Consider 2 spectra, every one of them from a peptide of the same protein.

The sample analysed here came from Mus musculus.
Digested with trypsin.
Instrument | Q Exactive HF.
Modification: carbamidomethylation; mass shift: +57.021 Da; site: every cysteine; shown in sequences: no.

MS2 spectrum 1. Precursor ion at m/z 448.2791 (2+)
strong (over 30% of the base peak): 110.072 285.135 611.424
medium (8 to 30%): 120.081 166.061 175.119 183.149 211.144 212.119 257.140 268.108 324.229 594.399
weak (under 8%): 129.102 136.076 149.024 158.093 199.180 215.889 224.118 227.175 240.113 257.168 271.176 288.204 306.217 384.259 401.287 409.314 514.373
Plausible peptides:
#1 FHPLLIR: 0.99
Matched peaks: {"175.119": "y1", "288.204": "y2", "401.287": "y3", "514.373": "y4", "611.424": "y5", "306.217": "y5²⁺", "285.135": "b2", "158.093": "y1-NH3", "271.176": "y2-NH3", "384.259": "y3-NH3", "594.399": "y5-NH3", "257.140": "a2", "183.149": "internal PL-CO", "199.180": "internal LL-CO", "211.144": "internal PL", "227.175": "internal LL", "324.229": "internal PLL", "110.072": "imm H", "120.081": "imm F"}

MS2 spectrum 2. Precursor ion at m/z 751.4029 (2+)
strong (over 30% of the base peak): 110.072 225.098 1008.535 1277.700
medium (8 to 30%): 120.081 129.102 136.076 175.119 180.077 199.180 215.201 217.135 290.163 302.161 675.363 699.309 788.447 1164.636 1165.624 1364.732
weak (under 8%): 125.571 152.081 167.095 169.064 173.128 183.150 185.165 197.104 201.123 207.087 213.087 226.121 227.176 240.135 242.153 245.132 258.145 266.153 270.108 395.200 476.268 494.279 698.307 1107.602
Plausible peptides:
#1 HSLGVGYLAGCLVR: 0.99
Matched peaks: {"175.119": "y1", "675.363": "y6", "788.447": "y7", "1008.535": "y9", "1107.602": "y10", "1164.636": "y11", "1277.700": "y12", "1364.732": "y13", "225.098": "b2", "395.200": "b4", "494.279": "b5", "207.087": "b2-H2O", "476.268": "b5-H2O", "197.104": "a2", "173.128": "internal SL-CO", "201.123": "internal SL", "240.135": "internal SLG-H2O", "242.153": "internal LAG", "258.145": "internal SLG", "110.072": "imm H", "136.076": "imm Y"}

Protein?
Deoxynucleoside triphosphate triphosphohydrolase SAMHD1 (Samhd1, Q60710).

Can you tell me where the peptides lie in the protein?
FHPLLIR (160-166), HSLGVGYLAGCLVR (199-212).

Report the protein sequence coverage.
Covered residues: 21/658 (3%).